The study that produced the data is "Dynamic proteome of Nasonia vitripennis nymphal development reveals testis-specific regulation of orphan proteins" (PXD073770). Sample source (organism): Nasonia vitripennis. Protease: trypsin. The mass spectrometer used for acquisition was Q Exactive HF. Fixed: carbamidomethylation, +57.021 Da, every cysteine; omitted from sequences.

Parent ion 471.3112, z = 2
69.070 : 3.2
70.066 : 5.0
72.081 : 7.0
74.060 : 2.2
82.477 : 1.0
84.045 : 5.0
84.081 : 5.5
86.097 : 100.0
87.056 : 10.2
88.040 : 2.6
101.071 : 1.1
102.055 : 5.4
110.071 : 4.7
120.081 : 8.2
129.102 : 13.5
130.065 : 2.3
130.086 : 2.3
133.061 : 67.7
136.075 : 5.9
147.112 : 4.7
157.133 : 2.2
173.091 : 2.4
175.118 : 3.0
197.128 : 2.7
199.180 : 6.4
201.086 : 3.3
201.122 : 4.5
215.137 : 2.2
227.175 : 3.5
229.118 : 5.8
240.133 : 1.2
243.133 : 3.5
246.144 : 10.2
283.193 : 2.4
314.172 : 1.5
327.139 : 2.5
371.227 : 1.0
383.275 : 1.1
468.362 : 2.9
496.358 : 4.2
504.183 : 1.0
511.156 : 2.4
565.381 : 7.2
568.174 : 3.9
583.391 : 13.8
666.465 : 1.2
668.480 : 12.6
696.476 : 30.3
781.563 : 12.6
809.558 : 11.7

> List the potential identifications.
* RLLISLLN, high, 98%

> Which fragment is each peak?
86.10 L/I immonium, 87.06 N immonium, 133.06 y1, 199.18 int(LL-CO), 201.12 int(IS), 227.18 int(LL), 229.12 y2-NH3, 246.14 y2, 283.19 b5-H2O^2, 383.28 b3, 468.36 a4, 496.36 b4, 565.38 b5-H2O, 583.39 b5, 668.48 a6, 696.48 b6, 781.56 a7, 809.56 b7

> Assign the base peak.
The peak at m/z 86.097 is the ion L/I immonium, which here means the immonium ion of leucine or isoleucine.

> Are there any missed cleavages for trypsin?
missed=1; after R1.

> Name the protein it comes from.
Annexin (100113566, A0A7M7ITC4), residues 317 to 324 (not unique: other genes encoding it, 1).